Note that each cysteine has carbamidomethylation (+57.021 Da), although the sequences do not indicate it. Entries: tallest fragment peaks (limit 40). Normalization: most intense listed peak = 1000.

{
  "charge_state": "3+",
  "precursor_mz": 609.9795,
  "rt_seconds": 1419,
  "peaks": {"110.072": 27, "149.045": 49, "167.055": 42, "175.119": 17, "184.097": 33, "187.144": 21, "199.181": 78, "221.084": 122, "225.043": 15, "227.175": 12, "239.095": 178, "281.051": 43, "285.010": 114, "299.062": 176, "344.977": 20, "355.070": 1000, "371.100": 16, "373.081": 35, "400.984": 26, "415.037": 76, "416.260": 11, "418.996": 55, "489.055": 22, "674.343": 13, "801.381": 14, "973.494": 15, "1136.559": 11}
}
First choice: LIDVNHYAK[+100.0160]EEVAAR
ID confidence: probable
Calculated monoisotopic mass: 1826.9163 Da
Precursor error: +0.2 ppm
Explained intensity: 9%
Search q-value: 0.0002
From protein: Spectrin alpha chain, non-erythrocytic 1 (Sptan1, P16546)
Taxon: Mus musculus
Neutral mass: 1826.917 Da
Fragment assignments: 110.072 (immonium H), 175.119 (y1), 199.181 (a2), 227.175 (b2), 416.260 (y4), 674.343 (y6), 801.381 (y13^2+), 973.494 (y8), 1136.559 (y9)

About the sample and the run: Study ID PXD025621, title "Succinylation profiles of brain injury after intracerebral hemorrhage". Sample origin: Mus musculus. Experimental condition: strain: C57BL/6; material: brain tissue; treatment: sham (saline injection); time: 3 days after surgery; extract: succinyllysine-enriched peptides. The proteins were cleaved with trypsin. MS instrument: Q Exactive HF | fragmentation: HCD.